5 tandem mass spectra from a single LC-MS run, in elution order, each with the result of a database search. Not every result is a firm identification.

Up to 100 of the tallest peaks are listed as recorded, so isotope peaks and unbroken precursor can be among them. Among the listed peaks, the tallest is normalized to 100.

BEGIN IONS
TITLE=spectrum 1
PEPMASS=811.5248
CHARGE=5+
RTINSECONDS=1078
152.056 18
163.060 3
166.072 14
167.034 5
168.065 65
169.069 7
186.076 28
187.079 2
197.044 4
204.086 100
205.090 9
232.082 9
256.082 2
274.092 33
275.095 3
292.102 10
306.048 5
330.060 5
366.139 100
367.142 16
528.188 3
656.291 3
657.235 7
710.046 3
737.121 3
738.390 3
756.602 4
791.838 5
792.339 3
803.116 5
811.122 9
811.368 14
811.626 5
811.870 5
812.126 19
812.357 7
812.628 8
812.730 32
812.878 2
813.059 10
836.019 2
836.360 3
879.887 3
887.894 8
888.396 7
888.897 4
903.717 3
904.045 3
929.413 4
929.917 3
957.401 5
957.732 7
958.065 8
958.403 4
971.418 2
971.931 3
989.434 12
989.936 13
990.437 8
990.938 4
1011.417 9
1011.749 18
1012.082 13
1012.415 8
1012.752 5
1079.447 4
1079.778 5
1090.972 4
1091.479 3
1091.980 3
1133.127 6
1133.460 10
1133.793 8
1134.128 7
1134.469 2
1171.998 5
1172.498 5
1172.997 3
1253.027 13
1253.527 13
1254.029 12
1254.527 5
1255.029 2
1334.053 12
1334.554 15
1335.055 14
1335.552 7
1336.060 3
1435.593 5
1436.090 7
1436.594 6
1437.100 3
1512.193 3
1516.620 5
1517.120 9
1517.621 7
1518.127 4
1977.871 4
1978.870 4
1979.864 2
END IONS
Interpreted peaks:
mz,ion
656.29,y5
791.84,b14-H2O²⁺
168.07,HexNAc-2H2O oxonium
186.08,HexNAc-H2O oxonium
204.09,HexNAc oxonium
274.09,NeuAc-H2O oxonium
292.10,NeuAc oxonium
366.14,HexHexNAc oxonium
528.19,Hex2HexNAc oxonium
657.24,HexHexNAcNeuAc oxonium
887.89,Y0²⁺
989.43,Y1²⁺
1090.97,Y2²⁺
1172.00,Y3²⁺
1253.03,Y4²⁺
1334.05,Y5²⁺
1977.87,Y1
169.07,HexNAc-2H2O oxonium 13C
187.08,HexNAc-H2O oxonium 13C
205.09,HexNAc oxonium 13C
275.10,NeuAc-H2O oxonium 13C
367.14,HexHexNAc oxonium 13C
792.34,b14-H2O²⁺ 13C
888.40,Y0²⁺ 13C
888.90,Y0²⁺ 13C2
989.94,Y1²⁺ 13C
990.44,Y1²⁺ 13C2
990.94,Y1²⁺ 13C3
1091.48,Y2²⁺ 13C
1091.98,Y2²⁺ 13C2
1172.50,Y3²⁺ 13C
1173.00,Y3²⁺ 13C2
1253.53,Y4²⁺ 13C
1254.03,Y4²⁺ 13C2
1254.53,Y4²⁺ 13C3
1334.55,Y5²⁺ 13C
1335.06,Y5²⁺ 13C2
1335.55,Y5²⁺ 13C3
1978.87,Y1 13C
1979.86,Y1 13C2
Best match: N[Glycan:HexNAc5Hex6NeuAc1]HTHGAC[Carbamidomethyl]LVEC[Carbamidomethyl]PSHR
Estimated probability: 90%
Other possibilities: nothing close
Precursor mass error: -0.1 ppm
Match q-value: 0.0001

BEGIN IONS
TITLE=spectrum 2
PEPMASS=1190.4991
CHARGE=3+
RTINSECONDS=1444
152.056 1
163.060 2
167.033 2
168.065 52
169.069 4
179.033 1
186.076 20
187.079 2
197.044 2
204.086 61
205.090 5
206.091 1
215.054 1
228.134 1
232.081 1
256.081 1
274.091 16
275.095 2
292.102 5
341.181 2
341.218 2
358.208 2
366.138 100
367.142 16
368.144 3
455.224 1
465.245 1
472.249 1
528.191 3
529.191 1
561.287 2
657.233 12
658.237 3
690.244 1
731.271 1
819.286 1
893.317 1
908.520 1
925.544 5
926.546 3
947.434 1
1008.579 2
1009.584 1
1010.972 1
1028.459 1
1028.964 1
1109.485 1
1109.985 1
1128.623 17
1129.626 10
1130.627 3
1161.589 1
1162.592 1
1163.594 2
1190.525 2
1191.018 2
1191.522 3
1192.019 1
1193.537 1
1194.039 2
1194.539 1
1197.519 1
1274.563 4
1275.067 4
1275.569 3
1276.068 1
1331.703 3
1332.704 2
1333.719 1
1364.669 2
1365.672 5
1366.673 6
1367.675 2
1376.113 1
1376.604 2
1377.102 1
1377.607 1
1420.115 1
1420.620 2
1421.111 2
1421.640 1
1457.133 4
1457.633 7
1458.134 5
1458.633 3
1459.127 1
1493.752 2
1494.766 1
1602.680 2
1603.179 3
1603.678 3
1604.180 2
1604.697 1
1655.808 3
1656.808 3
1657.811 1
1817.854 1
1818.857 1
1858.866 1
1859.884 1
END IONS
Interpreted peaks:
mz,ion
358.21,y3
341.22,b3
341.18,y3-NH3
168.07,HexNAc-2H2O oxonium
186.08,HexNAc-H2O oxonium
204.09,HexNAc oxonium
274.09,NeuAc-H2O oxonium
292.10,NeuAc oxonium
366.14,HexHexNAc oxonium
528.19,Hex2HexNAc oxonium
657.23,HexHexNAcNeuAc oxonium
925.54,Y0
1128.62,Y1
1331.70,Y2
1493.75,Y3
1655.81,Y4
228.13,internal-LN
169.07,HexNAc-2H2O oxonium 13C
187.08,HexNAc-H2O oxonium 13C
205.09,HexNAc oxonium 13C
206.09,HexNAc oxonium 13C2
275.10,NeuAc-H2O oxonium 13C
367.14,HexHexNAc oxonium 13C
368.14,HexHexNAc oxonium 13C2
529.19,Hex2HexNAc oxonium 13C
658.24,HexHexNAcNeuAc oxonium 13C
926.55,Y0 13C
1129.63,Y1 13C
1130.63,Y1 13C2
1332.70,Y2 13C
1494.77,Y3 13C
1656.81,Y4 13C
1657.81,Y4 13C2
Best match: LLNINPN[Glycan:HexNAc6Hex7NeuAc1]K
Estimated probability: 90%
Other possibilities: nothing close
Precursor mass error: -1.5 ppm
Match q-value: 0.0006

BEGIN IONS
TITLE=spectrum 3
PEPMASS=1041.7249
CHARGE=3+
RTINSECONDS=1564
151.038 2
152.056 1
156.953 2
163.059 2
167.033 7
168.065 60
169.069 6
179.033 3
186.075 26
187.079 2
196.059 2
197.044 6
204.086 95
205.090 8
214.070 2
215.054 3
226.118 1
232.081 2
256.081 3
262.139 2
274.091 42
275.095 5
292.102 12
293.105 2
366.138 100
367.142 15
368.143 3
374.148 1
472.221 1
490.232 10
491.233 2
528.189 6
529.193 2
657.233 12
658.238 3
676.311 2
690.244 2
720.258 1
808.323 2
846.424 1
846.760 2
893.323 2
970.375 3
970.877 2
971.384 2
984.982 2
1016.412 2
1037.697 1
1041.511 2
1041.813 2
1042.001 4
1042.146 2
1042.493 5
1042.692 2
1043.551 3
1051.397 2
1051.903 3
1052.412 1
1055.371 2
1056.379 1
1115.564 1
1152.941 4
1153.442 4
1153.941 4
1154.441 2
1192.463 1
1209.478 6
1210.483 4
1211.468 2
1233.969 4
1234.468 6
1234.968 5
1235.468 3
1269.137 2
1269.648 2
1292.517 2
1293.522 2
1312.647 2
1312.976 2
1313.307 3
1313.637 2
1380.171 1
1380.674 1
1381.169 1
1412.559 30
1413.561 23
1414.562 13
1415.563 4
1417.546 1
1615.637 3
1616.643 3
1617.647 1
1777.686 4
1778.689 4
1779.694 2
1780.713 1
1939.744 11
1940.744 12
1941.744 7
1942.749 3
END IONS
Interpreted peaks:
mz,ion
262.14,y2
490.23,y4
676.31,y5
374.15,b3
720.26,b5
472.22,y4-H2O
168.07,HexNAc-2H2O oxonium
186.08,HexNAc-H2O oxonium
204.09,HexNAc oxonium
274.09,NeuAc-H2O oxonium
292.10,NeuAc oxonium
366.14,HexHexNAc oxonium
528.19,Hex2HexNAc oxonium
657.23,HexHexNAcNeuAc oxonium
808.32,Y2²⁺
970.38,Y4²⁺
1051.40,Y5²⁺
1209.48,Y0
1412.56,Y1
1615.64,Y2
1777.69,Y3
1939.74,Y4
169.07,HexNAc-2H2O oxonium 13C
187.08,HexNAc-H2O oxonium 13C
205.09,HexNAc oxonium 13C
275.10,NeuAc-H2O oxonium 13C
293.11,NeuAc oxonium 13C
367.14,HexHexNAc oxonium 13C
368.14,HexHexNAc oxonium 13C2
491.23,y4 13C
529.19,Hex2HexNAc oxonium 13C
658.24,HexHexNAcNeuAc oxonium 13C
970.88,Y4²⁺ 13C
971.38,Y4²⁺ 13C2
1051.90,Y5²⁺ 13C
1052.41,Y5²⁺ 13C2
1210.48,Y0 13C
1413.56,Y1 13C
1414.56,Y1 13C2
1415.56,Y1 13C3
1616.64,Y2 13C
1617.65,Y2 13C2
1778.69,Y3 13C
1779.69,Y3 13C2
1780.71,Y3 13C3
1940.74,Y4 13C
1941.74,Y4 13C2
1942.75,Y4 13C3
Best match: VN[Glycan:HexNAc4Hex5NeuAc1]C[Carbamidomethyl]C[Carbamidomethyl]WPMDK
Estimated probability: 90%
Other possibilities: nothing close
Precursor mass error: -0.6 ppm
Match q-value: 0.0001

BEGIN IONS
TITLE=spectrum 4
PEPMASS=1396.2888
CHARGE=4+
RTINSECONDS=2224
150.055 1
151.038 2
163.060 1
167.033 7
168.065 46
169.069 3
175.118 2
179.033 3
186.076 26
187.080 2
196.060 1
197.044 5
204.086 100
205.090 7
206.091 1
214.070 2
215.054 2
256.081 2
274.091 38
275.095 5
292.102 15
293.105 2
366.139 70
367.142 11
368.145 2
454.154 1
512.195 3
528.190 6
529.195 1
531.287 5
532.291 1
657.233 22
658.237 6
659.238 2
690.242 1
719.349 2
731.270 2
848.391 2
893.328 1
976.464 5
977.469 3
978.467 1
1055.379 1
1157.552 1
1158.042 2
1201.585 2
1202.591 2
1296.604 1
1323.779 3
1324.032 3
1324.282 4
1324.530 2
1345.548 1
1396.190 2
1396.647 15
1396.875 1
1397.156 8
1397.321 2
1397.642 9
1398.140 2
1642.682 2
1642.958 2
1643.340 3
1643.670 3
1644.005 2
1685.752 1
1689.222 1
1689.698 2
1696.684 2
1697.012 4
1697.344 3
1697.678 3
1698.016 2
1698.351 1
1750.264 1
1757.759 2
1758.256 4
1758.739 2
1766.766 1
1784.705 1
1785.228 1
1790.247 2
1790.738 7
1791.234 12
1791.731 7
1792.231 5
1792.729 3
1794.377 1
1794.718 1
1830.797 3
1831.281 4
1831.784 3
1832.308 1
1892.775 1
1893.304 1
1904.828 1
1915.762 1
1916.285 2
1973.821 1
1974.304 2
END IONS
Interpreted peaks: no assignments
Best match: unassigned

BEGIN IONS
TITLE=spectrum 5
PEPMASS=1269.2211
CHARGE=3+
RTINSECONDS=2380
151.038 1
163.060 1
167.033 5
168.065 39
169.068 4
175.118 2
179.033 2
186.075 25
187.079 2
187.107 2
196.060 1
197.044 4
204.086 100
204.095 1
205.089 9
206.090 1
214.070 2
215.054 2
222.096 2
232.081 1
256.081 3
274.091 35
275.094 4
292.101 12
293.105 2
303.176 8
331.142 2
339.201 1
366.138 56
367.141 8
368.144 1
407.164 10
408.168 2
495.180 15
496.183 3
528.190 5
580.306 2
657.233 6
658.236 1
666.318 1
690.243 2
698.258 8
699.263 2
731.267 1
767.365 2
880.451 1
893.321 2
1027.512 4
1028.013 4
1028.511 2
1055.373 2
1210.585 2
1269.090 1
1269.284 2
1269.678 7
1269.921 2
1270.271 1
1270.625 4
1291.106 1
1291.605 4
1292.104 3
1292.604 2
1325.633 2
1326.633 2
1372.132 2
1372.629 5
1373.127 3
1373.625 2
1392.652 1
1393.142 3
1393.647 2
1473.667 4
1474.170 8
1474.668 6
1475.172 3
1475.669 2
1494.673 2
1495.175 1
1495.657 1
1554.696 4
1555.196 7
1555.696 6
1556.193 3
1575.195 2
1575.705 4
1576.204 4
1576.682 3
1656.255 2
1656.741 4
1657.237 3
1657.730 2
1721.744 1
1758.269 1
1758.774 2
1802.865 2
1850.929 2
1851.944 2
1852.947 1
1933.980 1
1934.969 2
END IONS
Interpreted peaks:
mz,ion
175.12,y1
303.18,y3
666.32,y6
767.37,y7
880.45,y8
331.14,b3
168.07,HexNAc-2H2O oxonium
186.08,HexNAc-H2O oxonium
204.09,HexNAc oxonium
274.09,NeuAc-H2O oxonium
292.10,NeuAc oxonium
366.14,HexHexNAc oxonium
528.19,Hex2HexNAc oxonium
657.23,HexHexNAcNeuAc oxonium
1027.51,Y1²⁺
1291.11,Y4²⁺
1372.13,Y5²⁺
1850.93,Y0
187.11,internal-SV
169.07,HexNAc-2H2O oxonium 13C
187.08,HexNAc-H2O oxonium 13C
205.09,HexNAc oxonium 13C
206.09,HexNAc oxonium 13C2
275.09,NeuAc-H2O oxonium 13C
293.11,NeuAc oxonium 13C
367.14,HexHexNAc oxonium 13C
368.14,HexHexNAc oxonium 13C2
658.24,HexHexNAcNeuAc oxonium 13C
1028.01,Y1²⁺ 13C
1028.51,Y1²⁺ 13C2
1291.61,Y4²⁺ 13C
1292.10,Y4²⁺ 13C2
1292.60,Y4²⁺ 13C3
1372.63,Y5²⁺ 13C
1373.13,Y5²⁺ 13C2
1373.63,Y5²⁺ 13C3
1851.94,Y0 13C
1852.95,Y0 13C2
Best match: GLC[Carbamidomethyl]VLSVGAN[Glycan:HexNAc5Hex4NeuAc1]LTTFDGAR
Estimated probability: 90%
Other possibilities: nothing close
Precursor mass error: +0.6 ppm
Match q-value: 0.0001

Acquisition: Protease used: trypsin. The data were collected using HCD fragmentation.